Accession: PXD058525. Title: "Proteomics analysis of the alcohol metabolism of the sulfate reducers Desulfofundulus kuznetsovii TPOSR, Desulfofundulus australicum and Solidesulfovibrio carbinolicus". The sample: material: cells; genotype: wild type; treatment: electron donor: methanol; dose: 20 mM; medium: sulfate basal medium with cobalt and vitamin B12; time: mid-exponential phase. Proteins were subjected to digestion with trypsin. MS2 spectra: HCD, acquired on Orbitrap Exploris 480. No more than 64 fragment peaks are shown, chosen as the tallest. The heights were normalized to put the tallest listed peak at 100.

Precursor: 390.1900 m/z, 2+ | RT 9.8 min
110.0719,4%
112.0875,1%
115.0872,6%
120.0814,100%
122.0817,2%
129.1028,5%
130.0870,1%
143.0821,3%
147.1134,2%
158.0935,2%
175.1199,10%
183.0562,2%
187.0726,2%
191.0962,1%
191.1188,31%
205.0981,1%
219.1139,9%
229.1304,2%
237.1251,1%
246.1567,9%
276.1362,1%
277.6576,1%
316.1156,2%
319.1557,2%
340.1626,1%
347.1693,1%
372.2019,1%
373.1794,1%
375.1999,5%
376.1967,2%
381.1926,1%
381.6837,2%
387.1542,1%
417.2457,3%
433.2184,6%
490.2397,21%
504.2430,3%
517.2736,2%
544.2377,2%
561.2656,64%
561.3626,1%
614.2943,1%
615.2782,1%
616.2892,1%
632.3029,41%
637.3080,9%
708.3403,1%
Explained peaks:
- y1 +R, 175.1199
- y2 +A, 246.1567
- y3 +E, 375.1999
- y4 +E, 504.2430
- y5 +G, 561.2656
- y6 +A, 632.3029
- b2 +FA, 219.1139
- b3 +G, 276.1362
- y1-NH3, 158.0935
- y2-NH3, 229.1304
- y5-NH3, 544.2377
- y6-H2O, 614.2943
- y6-NH3, 615.2782
- a2, 191.1188
- internal GE, 187.0726
- internal GEE, 316.1156
- internal AGEE, 387.1542
- R-NH3 immonium, 112.0875
- F immonium, 120.0814
Proposed peptide: FAGEEAR (prob. 0.99)
Intensity explained: 77%; Bond coverage: 6 of 6; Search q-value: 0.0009; From protein: Rubrerythrin (C3Y92_00590, A0A4P6HGD8); Location: 44-50; Specificity: one end was not made by the enzyme; Residues the ladder does not order: none